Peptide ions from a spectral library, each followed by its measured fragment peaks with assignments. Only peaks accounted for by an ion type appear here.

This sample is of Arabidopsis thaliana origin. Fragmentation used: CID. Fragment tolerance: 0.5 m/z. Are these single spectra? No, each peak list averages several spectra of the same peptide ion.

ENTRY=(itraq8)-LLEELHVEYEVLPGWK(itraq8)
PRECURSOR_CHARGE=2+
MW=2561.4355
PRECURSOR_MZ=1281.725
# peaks
* 1772.0 -> 100 [b12]
* 791.5 -> 89 [y4]
* 1773.1 -> 55 [b12+i]
* 1659.1 -> 34 [b11]
* 1660.1 -> 26 [b11+i]
* 1138.7 -> 24 [b7]
* 904.7 -> 19 [y5]
* 792.5 -> 19 [y4+i]
* 1267.9 -> 18 [b8]
* 1039.7 -> 18 [b6]
* 1559.9 -> 16 [b10]
* 1774.1 -> 15 [y12]
* 902.6 -> 15 [b5]
* 1661.0 -> 14 [y11]
* 1139.8 -> 12 [b7+i]
* 451.5 -> 12 [y1]
* 1424.9 -> 12 [y9]
* 1561.0 -> 9 [b10+i]
* 789.5 -> 8 [b4]
* 1430.9 -> 8 [b9]
* 1425.8 -> 8 [y9+i]
* 1268.9 -> 7 [b8+i]
* 874.6 -> 6 [a5]
* 1003.8 -> 6 [y6]
How sure: firm

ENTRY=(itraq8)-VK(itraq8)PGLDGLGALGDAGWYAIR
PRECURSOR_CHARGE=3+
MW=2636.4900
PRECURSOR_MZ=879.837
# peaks
* 610.1 -> 100 [b6^2]
* 836.5 -> 72 [y7]
* 815.8 -> 53 [b11^2]
* 1008.5 -> 48 [y9]
* 758.9 -> 41 [b10^2]
* 901.8 -> 40 [b13^2 or y18^2]
* 837.5 -> 39 [y7+i]
* 1419.8 -> 31 [y14]
* 1420.8 -> 28 [y14+i]
* 695.1 -> 28 [b8^2]
* 1009.6 -> 27 [y9+i]
* 1121.7 -> 22 [y10]
* 1249.6 -> 21 [y12]
* 723.7 -> 20 [b9^2]
* 1118.0 -> 19 [y19^2]
* 765.5 -> 17 [y6]
* 418.9 -> 16 [b2^2 or y7^2]
* 1250.7 -> 14 [y12+i]
* 937.4 -> 14 [b14^2]
* 638.6 -> 12 [b7^2]
* 853.4 -> 12 [y17^2]
* 951.6 -> 11 [y8]
* 766.5 -> 11 [y6+i]
* 1176.0 -> 11 [b18^2]
* 404.3 -> 11 [b1]
* 1801.9 -> 10 [y18]
* 767.8 -> 10 [y15^2]
How sure: firm

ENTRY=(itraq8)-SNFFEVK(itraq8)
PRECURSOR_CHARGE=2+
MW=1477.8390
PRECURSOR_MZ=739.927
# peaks
* 1028.4 -> 100 [b6]
* 653.4 -> 36 [b3]
* 826.5 -> 34 [y4]
* 1029.5 -> 34 [b6+i]
* 800.3 -> 34 [b4]
* 506.3 -> 20 [b2]
* 392.2 -> 12 [b1]
* 1000.6 -> 10 [a6]
* 1011.5 -> 8 [b6-NH3]
* 772.4 -> 8 [a4]
How sure: good

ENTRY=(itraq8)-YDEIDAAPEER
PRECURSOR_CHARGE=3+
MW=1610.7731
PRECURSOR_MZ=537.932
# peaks
* 530.3 -> 100 [y4]
* 506.2 -> 39 [b6^2]
* 712.4 -> 31 [b3]
* 470.9 -> 29 [b5^2]
* 601.4 -> 29 [y5]
* 940.4 -> 19 [b5]
* 265.7 -> 18 [y4^2]
* 787.3 -> 18 [y7]
* 531.4 -> 16 [y4+i]
* 468.2 -> 13 [b1]
* 304.1 -> 11 [y2]
* 1011.6 -> 11 [b6]
* 825.3 -> 10 [b4]
* 672.3 -> 10 [y6]
* 1082.6 -> 10 [b7]
* 941.6 -> 7 [b5+i]
How sure: firm

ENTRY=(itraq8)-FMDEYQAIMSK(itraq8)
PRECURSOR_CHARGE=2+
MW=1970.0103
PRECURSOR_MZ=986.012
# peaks
* 698.3 -> 100 [b3]
* 1302.6 -> 95 [b8]
* 669.4 -> 55 [y3]
* 1189.5 -> 55 [b7]
* 1273.7 -> 55 [y8]
* 1303.6 -> 48 [b8+i]
* 1433.5 -> 44 [b9]
* 827.3 -> 42 [b4]
* 1274.7 -> 41 [y8+i]
* 451.4 -> 41 [y1]
* 1520.6 -> 36 [b10]
* 1118.5 -> 33 [b6]
* 853.5 -> 31 [y5]
* 1388.6 -> 31 [y9]
* 1190.5 -> 31 [b7+i]
* 1519.8 -> 30 [y10]
* 538.4 -> 30 [y2]
* 1119.6 -> 27 [b6+i]
* 1434.6 -> 26 [b9+i]
How sure: firm

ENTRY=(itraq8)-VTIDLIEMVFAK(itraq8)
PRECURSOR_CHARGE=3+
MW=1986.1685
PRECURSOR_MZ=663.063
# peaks
* 451.3 -> 100 [y1]
* 522.4 -> 57 [y2]
* 1088.7 -> 46 [b7]
* 1219.7 -> 18 [b8]
* 1220.6 -> 12 [b8+i]
* 480.3 -> 11 [b6^2]
* 404.4 -> 6 [b1]
* 504.3 -> 5 [y2-H2O]
* 1318.7 -> 5 [b9]
* 1319.7 -> 3 [b9+i]
How sure: firm